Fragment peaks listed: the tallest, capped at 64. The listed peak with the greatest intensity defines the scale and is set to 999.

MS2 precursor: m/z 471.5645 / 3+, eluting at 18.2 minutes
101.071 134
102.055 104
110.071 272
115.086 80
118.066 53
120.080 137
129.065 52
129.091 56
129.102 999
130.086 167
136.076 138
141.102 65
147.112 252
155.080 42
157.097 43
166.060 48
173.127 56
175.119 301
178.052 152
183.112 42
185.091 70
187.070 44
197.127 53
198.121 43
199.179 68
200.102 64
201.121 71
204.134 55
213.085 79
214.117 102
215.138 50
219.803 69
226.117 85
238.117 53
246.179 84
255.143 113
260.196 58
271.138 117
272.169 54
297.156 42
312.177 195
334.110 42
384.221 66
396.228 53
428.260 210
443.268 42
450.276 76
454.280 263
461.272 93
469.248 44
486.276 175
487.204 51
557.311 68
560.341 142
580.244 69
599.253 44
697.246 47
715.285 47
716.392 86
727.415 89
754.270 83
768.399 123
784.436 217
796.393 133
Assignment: [+57.0215]-AHSDGGDGVVSQVK - favoured, 80% or AH[+57.0215]SDGGDGVVSQVK - outside chance, 5%
These differ only in where the modification sits.
Protein's organism: Homo sapiens
Neutral mass: 1411.672 Da
Explained peaks under the best match: {"101.07": "a1", "110.07": "Imm-H", "129.07": "b1", "129.10": "y1-18", "130.09": "y1-17", "147.11": "y1", "246.18": "y2", "443.27": "y4-18", "461.27": "y4", "560.34": "y5", "697.25": "b7", "754.27": "b8"}

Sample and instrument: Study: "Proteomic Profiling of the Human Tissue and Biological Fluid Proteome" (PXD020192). Organism: Homo sapiens. Experimental condition: material: medulla oblongata; clinical group: normal. The proteins underwent trypsin digestion. These are HCD spectra acquired on Q Exactive HF.